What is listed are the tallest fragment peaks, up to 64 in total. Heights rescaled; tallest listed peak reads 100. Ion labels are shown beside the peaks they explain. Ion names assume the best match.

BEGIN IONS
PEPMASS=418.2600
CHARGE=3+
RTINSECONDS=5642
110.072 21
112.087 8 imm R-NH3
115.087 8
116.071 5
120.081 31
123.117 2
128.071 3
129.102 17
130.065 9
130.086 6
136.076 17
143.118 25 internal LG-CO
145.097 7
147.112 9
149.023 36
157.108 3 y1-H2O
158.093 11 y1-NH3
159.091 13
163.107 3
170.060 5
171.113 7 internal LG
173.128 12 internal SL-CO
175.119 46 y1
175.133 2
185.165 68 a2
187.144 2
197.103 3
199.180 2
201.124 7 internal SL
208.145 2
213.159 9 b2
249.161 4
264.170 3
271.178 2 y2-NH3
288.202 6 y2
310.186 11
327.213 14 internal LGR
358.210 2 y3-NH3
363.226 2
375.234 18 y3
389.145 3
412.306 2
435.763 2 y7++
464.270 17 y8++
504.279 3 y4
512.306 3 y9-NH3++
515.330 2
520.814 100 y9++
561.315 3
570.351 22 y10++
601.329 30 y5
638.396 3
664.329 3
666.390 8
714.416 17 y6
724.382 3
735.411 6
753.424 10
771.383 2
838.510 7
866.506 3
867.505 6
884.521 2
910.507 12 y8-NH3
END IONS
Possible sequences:
* LVLGRLPESLR (90%)
Theoretical neutral mass: 1251.7663 Da
Intensity explained: 60%
Protein match: Tuberin (TSC2, P49815)
Location: 708-718
Organism: Homo sapiens
Neutral mass: 1251.758 Da
Residues whose order the peaks leave open: none

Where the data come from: Source species: Homo sapiens. Sample details: material: fibroblast cells; treatment: interleukin 1-beta; extract: nuclear protein fraction; method: data-dependent LC-MS/MS, Q Exactive, label-free. The sample was digested using trypsin. Fragmentation | HCD.